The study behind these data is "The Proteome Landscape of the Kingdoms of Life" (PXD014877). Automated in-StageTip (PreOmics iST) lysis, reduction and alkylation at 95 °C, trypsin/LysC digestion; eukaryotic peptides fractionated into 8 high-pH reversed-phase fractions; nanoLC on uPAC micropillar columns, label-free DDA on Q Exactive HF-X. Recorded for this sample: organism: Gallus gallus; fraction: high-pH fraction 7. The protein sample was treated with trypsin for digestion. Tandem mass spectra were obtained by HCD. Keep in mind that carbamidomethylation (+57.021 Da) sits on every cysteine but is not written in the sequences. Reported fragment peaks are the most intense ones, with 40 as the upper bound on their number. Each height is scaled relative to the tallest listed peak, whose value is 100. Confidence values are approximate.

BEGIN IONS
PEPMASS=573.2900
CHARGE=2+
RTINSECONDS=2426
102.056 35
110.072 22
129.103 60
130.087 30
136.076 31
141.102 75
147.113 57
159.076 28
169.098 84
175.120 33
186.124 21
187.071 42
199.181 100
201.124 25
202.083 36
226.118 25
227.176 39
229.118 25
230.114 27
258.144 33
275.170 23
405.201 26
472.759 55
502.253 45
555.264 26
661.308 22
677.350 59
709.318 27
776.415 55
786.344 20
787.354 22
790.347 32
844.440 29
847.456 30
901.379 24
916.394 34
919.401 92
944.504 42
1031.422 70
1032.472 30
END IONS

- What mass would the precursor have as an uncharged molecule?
  1144.565 Da [(m/z − 1.00728) × 2].

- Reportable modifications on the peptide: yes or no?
  No, none to report.

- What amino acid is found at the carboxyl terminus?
  K, lysine.

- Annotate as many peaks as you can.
  y1-18	129.103
y6	677.350
y1	147.113
y7	776.415
y9^2+	472.759
y9	944.504
b2	202.083
y2-17	258.144
y1-17	130.087
y8	847.456
y2	275.170

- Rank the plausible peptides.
  SNPAVSTDVQK [90%]

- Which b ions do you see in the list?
  b2.

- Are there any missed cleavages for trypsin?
  No.